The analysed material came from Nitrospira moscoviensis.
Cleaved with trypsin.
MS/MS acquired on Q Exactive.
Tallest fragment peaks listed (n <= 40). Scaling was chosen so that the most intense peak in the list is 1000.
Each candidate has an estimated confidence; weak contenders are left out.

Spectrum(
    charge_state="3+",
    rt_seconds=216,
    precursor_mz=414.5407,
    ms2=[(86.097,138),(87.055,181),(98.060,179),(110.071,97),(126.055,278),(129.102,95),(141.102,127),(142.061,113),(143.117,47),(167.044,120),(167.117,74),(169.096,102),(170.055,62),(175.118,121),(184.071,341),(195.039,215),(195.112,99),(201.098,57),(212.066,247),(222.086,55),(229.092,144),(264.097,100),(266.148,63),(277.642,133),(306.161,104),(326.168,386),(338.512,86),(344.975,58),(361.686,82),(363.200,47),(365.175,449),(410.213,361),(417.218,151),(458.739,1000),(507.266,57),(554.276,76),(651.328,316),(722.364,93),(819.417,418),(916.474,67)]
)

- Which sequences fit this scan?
  NNPPPAPHNQR
Probability: 99%
Next best: nothing close

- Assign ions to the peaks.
  y8(2+) = 458.739, y7 = 819.417, y5(2+) = 326.168, y7(2+) = 410.213, y5 = 651.328, b2-17 = 212.066, a1 = 87.055, y3 = 417.218, b2 = 229.092, y4(2+) = 277.642, int(PA-28) = 141.102, y1 = 175.118, y8(3+) = 306.161, int(PA) = 169.096, int(PP) = 195.112, immonium H = 110.071, y6 = 722.364, y9(3+) = 338.512, y6(2+) = 361.686, y4 = 554.276, int(PP-28) = 167.117, y8 = 916.474, int(PPA) = 266.148, a2 = 201.098, y9(2+) = 507.266, int(PPPA) = 363.200